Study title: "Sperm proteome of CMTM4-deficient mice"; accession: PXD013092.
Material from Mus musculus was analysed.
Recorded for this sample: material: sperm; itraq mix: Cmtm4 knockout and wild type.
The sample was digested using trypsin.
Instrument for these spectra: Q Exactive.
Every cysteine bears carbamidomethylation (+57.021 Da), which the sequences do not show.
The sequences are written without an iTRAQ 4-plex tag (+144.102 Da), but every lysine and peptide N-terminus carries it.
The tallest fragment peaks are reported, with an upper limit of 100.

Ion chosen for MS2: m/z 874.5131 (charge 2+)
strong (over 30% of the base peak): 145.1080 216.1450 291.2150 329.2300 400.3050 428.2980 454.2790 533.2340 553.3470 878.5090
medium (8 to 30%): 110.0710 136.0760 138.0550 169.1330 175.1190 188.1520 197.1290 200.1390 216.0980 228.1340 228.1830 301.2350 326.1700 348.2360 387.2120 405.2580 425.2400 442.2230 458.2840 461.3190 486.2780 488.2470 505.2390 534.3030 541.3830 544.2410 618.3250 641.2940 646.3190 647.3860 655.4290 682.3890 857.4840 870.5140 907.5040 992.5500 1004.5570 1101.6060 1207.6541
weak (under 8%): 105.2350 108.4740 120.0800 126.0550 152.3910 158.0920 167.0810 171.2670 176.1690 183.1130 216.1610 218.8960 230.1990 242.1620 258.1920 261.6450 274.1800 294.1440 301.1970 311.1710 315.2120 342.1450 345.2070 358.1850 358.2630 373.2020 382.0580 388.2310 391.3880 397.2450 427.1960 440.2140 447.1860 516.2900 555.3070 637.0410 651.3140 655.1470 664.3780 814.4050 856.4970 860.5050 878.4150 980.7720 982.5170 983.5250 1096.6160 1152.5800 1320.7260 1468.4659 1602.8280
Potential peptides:
* ALVINTNPVEVYK [99%]
Chemical formula: C75[13C]6H134N18[15N]2O22
Monoisotopic mass: 1747.0124 Da
Explained intensity: 53%
Organism: Mus musculus
Fragment annotation: 291.2150 [y1] | 454.2790 [y2] | 553.3470 [y3] | 682.3890 [y4] | 878.5090 [y6] | 992.5500 [y7] | 1207.6541 [y9] | 1320.7260 [y10] | 216.1450 [b1] | 329.2300 [b2] | 428.2980 [b3] | 541.3830 [b4] | 655.4290 [b5] | 870.5140 [b7] | 664.3780 [y4-H2O] | 860.5050 [y6-H2O] | 188.1520 [a1] | 301.2350 [a2] | 400.3050 [a3] | 169.1330 [PV-CO internal] | 197.1290 [PV internal] | 200.1390 [IN-CO internal] | 216.0980 [NT internal] | 228.1340 [IN internal] | 311.1710 [NPV internal] | 326.1700 [PVE internal] | 425.2400 [PVEV internal] | 427.1960 [NTNP internal] | 440.2140 [NPVE internal] | 136.0760 [imm. Y] | 145.1080 [intact tag]